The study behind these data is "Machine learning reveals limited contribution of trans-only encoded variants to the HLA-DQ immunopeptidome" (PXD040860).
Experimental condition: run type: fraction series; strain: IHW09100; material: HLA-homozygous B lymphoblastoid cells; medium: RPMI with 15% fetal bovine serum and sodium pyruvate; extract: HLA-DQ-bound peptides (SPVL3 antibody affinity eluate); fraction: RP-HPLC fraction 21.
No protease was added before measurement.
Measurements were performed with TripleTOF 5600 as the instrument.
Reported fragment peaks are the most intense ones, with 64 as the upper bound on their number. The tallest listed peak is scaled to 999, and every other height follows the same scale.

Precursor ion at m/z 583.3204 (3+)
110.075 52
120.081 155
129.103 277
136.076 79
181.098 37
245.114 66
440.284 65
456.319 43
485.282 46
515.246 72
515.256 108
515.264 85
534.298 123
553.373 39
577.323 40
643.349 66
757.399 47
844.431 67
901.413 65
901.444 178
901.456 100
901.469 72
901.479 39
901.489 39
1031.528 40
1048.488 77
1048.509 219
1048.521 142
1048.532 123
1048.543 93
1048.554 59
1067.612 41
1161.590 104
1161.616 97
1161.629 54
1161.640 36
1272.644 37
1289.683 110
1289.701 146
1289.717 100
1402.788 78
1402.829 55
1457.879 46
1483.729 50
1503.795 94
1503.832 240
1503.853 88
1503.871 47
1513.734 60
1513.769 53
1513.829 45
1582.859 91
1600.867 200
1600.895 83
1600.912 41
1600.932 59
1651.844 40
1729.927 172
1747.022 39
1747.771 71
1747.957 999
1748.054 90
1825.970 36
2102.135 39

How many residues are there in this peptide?
It has 15 residues.

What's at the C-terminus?
E (glutamate).

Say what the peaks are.
120.081 imm(F), 245.114 y_2+, 440.284 internal PTIK, 456.319 internal TIKI, 515.256 y_4+, 534.298 y_14+++, 553.373 internal PTIKI, 577.323 prec-H2O+++, 643.349 y_5+, 757.399 y_6+, 844.431 y_7+, 901.444 y_8+, 1048.521 y_9+, 1161.590 y_10+, 1289.701 y_11+, 1402.788 y_12+, 1503.832 y_13+, 1503.853 b_13+, 1600.867 y_14+, 1600.895 b_14+, 1747.957 prec+

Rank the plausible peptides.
{"FPTIKIFGSNKNRPE": 0.99}